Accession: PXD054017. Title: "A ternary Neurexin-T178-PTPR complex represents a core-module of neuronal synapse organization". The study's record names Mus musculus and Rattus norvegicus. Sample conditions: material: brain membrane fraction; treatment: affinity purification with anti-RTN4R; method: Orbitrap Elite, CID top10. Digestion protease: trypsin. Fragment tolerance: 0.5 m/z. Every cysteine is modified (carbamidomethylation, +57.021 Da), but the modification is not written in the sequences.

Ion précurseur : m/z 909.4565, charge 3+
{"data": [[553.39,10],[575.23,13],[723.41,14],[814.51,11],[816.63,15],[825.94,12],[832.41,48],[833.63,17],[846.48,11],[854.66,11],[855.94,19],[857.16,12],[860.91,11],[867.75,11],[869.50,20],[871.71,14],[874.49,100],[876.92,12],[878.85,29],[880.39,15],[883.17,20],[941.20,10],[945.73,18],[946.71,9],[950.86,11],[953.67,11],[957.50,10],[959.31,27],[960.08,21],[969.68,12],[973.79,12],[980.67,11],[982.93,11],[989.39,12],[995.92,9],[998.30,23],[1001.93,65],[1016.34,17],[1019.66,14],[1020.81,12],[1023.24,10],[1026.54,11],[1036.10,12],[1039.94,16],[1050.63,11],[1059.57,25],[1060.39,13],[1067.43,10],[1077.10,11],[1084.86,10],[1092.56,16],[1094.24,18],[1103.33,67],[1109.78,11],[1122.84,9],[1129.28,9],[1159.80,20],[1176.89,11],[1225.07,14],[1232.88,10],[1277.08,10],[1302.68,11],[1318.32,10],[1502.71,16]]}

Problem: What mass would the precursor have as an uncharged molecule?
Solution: It is 2725.348 Da, since (m/z − 1.00728) × 3 gives that value.

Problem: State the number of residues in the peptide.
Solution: Residues: 25.

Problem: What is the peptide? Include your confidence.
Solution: SSSFISSIDDEQKPLFLGTVDSTPR (99%)

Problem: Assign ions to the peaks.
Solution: y5 (575.23); y8 (832.41); y9 (945.73); y10 (1092.56); y12 (1302.68); y18^2 (1016.34); y19^2 (1059.57); y20^2 (1103.33); y21^2 (1159.80); y8-H2O (814.51); y23^2 or b24^2 (1277.08); y9 M+1 (946.71)

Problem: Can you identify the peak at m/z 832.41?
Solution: The ion at m/z 832.41 is y8, corresponding to the last 8 residues (GTVDSTPR), charge 1+.